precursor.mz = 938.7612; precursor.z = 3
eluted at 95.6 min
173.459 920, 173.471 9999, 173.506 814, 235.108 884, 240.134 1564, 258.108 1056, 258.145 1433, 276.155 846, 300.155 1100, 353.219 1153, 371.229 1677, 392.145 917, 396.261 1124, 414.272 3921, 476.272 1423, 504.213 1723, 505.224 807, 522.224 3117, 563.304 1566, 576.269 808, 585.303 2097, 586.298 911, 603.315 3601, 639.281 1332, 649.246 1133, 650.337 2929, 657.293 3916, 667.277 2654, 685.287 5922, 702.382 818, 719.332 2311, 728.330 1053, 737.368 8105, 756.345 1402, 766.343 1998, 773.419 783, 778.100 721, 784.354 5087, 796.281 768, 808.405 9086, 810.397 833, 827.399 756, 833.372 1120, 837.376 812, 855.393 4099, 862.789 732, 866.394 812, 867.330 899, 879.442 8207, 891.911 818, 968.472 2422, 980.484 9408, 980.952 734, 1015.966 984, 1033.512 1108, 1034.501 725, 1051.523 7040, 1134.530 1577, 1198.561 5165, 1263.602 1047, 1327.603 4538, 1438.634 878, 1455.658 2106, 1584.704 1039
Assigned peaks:
276.155,y2 +EK
476.272,y4 +SL
563.304,y5 +S
650.337,y6 +S
737.368,y7 +S
808.405,y8 +A
879.442,y9 +A
980.484,y10 +T
1051.523,y11 +A
1198.561,y12 +M(ox)
1327.603,y13 +E
1455.658,y14 +Q
728.330,y14 2+
1584.704,y15 +E
866.394,y16 2+ +F
1015.966,y19 2+ +ALD
258.145,b2 +EK
371.229,b3 +L
522.224,b4 +C(triox)
685.287,b5 +Y
784.354,b6 +V
855.393,b7 +A
968.472,b8 +L
1033.512,y11-H2O
1034.501,y11-NH3
1263.602,y13-CH4SO
1438.634,y14-NH3
719.332,y14-H2O 2+
240.134,b2-H2O
353.219,b3-H2O
504.213,b4-H2O
667.277,b5-H2O
766.343,b6-H2O
837.376,b7-H2O
657.293,a5
827.399,a7
258.108,internal EQ
300.155,internal ALD
392.145,internal DFE
Interpretation: EKLC(triox)YVALDFEQEM(ox)ATAASSSSLEK
Confidence: 90%
Modified residues: trioxidation on C4 and oxidation on M14 | Chemical formula: C118H188N28O47S2 | Calculated monoisotopic mass: 2813.2623 Da | Intensity explained: 74% | Backbone bonds with an ion: 21 of 24 | Observed mass: 2813.262 Da

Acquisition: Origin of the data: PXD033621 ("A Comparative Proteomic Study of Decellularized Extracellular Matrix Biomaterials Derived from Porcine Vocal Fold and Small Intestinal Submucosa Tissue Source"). The biological material was derived from Sus scrofa. Sample conditions: material: small intestinal submucosa; treatment: decellularized (commercial). The peptides result from digestion with trypsin. Recorded on Orbitrap Fusion.